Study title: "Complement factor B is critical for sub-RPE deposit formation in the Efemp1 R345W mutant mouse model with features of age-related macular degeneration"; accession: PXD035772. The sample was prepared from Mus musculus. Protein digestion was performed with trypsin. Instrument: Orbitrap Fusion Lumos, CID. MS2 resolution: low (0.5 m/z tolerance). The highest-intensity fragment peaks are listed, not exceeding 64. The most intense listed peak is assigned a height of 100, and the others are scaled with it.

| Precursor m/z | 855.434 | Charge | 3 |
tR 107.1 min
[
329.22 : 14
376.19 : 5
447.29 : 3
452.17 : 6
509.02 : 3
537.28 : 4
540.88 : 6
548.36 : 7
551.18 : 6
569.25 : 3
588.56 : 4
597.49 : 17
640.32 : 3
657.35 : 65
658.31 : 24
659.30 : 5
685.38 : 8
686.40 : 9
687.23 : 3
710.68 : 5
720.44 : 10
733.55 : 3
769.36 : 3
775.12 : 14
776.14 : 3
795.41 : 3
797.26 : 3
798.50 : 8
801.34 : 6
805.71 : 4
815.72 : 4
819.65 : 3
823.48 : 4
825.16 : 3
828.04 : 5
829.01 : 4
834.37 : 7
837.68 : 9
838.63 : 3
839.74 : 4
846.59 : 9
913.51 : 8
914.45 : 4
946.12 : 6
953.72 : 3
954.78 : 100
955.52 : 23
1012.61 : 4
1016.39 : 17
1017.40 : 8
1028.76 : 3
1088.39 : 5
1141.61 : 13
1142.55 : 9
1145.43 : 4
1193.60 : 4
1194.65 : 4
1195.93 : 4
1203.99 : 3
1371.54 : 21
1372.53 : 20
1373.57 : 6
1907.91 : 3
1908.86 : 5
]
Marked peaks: 1016.39 -> y9, 1145.43 -> y10 +E, 1371.54 -> y12 +PE, 686.40 -> y12++, 1907.91 -> y17, 954.78 -> y17++, 657.35 -> b4, 329.22 -> b4++, 540.88 -> b8++, 1193.60 -> b9 +L, 597.49 -> b9++, 710.68 -> b11++ +PE, 775.12 -> b12++ +E, 953.72 -> b15++ +PME, 640.32 -> b4-NH3, 834.37 -> b6-NH3, 658.31 -> b4 iso1, 1017.40 -> y9 iso1, 1194.65 -> b9 iso1, 1372.53 -> y12 iso1, 1908.86 -> y17 iso1
Possible identities:
- (tmt)-RVGDPPQTLPEEPMEVQGAER - 90%
Modified residues: a TMT 6/10/11-plex tag on the N-terminus
Chemical formula: C106[13C]4H179N30[15N]O37S
Explained intensity: 60%
Cleavages seen: 6 of 20
Residues whose order the peaks leave open: R1-D4, P5-T8, P10-E11, P13-E15, V16-R21